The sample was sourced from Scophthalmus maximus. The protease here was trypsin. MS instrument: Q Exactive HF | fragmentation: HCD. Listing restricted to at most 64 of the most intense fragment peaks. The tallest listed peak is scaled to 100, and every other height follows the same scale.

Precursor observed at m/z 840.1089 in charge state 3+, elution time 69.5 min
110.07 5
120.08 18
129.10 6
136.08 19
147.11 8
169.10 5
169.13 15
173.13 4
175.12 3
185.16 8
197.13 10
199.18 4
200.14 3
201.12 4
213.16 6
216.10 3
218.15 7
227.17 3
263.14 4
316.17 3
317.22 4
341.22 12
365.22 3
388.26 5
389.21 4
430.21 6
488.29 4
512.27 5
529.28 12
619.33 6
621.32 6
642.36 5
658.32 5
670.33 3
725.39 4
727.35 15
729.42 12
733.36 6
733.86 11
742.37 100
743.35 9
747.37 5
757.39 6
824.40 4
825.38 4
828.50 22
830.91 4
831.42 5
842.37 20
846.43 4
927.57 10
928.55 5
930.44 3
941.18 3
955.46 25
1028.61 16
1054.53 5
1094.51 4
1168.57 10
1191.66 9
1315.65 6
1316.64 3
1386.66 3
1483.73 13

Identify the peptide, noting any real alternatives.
{"VLQFMGTSTFSQYTVVNQVAVAK": "99%"}

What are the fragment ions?
120.08 (imm(F)) | 129.10 (y1-H2O) | 136.08 (imm(Y)) | 147.11 (y1) | 185.16 (a2) | 200.14 (y2-H2O) | 201.12 (y2-NH3) | 213.16 (b2) | 218.15 (y2) | 317.22 (y3) | 341.22 (b3) | 365.22 (y7^2+) | 388.26 (y4) | 488.29 (b4) | 619.33 (b5) | 729.42 (y7) | 828.50 (y8) | 846.43 (b8-H2O) | 927.57 (y9) | 1028.61 (y10) | 1191.66 (y11)

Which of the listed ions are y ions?
y1, y2, y3, y4, y7, y8, y9, y10 and y11.